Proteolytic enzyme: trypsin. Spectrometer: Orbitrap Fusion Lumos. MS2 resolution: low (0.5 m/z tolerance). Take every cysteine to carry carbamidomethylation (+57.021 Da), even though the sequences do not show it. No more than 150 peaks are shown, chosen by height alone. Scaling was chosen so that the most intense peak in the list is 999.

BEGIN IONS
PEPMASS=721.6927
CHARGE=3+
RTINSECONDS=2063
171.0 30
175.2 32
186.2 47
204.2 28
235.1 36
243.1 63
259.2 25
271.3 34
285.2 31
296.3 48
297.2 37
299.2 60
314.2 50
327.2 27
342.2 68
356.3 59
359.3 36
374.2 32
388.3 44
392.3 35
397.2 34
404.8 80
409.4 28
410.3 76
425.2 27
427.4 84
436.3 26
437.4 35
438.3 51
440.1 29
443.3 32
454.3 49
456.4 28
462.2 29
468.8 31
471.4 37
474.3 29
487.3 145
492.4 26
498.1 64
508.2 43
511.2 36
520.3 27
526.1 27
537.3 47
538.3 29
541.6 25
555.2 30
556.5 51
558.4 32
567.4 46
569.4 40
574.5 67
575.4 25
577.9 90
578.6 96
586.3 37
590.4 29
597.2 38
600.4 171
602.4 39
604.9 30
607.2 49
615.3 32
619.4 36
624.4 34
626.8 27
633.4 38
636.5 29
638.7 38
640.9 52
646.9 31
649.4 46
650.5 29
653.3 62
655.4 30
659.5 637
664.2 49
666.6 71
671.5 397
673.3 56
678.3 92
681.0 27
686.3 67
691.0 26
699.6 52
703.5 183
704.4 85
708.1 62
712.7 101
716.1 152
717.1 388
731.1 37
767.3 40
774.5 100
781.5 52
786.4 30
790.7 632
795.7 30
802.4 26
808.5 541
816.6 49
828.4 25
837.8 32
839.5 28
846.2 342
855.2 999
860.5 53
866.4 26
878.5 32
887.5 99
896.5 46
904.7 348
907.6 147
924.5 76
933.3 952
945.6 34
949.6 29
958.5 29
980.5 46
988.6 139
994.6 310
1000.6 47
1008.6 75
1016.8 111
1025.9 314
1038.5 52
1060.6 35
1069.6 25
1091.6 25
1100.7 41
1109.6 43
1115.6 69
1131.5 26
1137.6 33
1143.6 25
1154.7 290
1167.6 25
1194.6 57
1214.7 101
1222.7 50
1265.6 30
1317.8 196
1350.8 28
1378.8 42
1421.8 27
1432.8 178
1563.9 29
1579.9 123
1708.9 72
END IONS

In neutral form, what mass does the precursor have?
2162.056 Da; that is (m/z − 1.00728) times 3.

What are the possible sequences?
IGQGVEFDYCSVHAIQALR
Est. probability: 0.99

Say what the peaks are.
855.2 = y14++, 933.3 = y16++, 659.5 = y11++, 790.7 = y13++, 808.5 = y7, 671.5 = y6, 717.1 = y12++, 904.7 = y15++, 1025.9 = y18++, 994.6 = y9, 1154.7 = y10, 1317.8 = y11, 703.5 = a7, 1432.8 = y12, 600.4 = y5, 716.1 = prec-H2O+++, 907.6 = y8, 487.3 = y4, 1579.9 = y13, 1016.8 = y18-H2O++, 678.3 = b12++, 577.9 = y10++, 427.4 = a5, 1708.9 = y14, 342.2 = y3-NH3, 299.2 = b3, 356.3 = b4, 438.3 = b5-NH3, 359.3 = y3, 175.2 = y1, 828.4 = b8-H2O

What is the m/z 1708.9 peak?
The peak at m/z 1708.9 belongs to y14, i.e. the last 14 residues (EFDYCSVHAIQALR), charge 1+.

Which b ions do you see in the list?
b3, b4 and b12.

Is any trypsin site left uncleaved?
The peptide contains none.

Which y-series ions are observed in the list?
y1, y3, y4, y5, y6, y7, y8, y9, y10, y11, y12, y13, y14, y15, y16 and y18.